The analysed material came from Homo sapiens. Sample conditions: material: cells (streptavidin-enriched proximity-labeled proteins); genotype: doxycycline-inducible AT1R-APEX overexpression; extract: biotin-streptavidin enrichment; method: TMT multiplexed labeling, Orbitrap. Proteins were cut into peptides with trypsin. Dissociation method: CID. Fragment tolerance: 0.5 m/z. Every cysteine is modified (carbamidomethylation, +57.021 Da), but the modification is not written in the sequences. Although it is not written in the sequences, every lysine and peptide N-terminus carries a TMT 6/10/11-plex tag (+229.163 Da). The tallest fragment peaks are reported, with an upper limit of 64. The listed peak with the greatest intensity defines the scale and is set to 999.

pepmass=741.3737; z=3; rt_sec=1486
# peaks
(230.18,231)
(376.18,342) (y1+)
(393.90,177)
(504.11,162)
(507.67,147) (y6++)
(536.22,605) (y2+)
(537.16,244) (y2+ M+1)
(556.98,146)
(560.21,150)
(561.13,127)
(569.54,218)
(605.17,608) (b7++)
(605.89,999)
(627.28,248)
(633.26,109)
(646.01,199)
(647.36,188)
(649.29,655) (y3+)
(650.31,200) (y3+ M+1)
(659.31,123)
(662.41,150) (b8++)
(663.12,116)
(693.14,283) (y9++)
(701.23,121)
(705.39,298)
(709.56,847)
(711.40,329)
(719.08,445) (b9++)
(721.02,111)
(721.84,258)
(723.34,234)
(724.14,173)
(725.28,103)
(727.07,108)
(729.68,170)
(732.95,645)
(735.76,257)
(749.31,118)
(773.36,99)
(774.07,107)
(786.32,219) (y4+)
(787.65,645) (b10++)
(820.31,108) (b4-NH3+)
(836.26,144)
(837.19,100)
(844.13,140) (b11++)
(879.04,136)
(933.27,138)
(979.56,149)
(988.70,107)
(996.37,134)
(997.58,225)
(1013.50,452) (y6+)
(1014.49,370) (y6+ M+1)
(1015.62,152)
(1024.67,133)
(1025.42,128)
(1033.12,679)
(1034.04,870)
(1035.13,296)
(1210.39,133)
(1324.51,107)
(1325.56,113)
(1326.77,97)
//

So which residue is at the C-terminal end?
K, that is, lysine.

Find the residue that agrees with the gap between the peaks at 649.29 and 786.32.
Spacing 137.03 -> histidine (H), residue mass 137.06.

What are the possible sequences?
* YCQRPCDNLHLCK: 99%

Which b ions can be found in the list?
b7, b8, b9, b10 and b11.

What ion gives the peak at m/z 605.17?
The m/z 605.17 peak is b7++, meaning the first 7 residues (YCQRPCD), charge 2+.